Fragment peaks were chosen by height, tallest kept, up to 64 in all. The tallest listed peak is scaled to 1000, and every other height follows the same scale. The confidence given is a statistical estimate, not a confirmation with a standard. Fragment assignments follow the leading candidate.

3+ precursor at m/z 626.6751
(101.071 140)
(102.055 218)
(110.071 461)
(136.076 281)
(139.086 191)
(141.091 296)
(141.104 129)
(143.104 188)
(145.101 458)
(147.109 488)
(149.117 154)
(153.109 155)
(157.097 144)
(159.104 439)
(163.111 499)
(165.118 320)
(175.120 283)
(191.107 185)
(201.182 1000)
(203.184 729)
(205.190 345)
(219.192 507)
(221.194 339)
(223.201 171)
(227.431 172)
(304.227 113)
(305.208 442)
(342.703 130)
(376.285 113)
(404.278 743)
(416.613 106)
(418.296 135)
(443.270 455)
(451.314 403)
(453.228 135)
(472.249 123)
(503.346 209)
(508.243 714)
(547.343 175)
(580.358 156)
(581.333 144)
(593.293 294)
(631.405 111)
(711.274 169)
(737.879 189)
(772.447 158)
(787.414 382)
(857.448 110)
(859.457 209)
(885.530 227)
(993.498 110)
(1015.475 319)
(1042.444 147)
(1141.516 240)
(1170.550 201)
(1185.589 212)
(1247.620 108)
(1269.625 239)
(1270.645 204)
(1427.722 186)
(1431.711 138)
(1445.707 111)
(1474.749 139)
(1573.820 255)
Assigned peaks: no assignments
Interpretation: unassigned
Precursor neutral mass: 1877.003 Da

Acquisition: Taxonomy: Capra hircus. Recorded for this sample: strain: Anhui white goat; material: ovary; itraq mix: prepubertal and pubertal ovaries. The digesting enzyme was trypsin. Measurements were performed with Q Exactive HF as the instrument.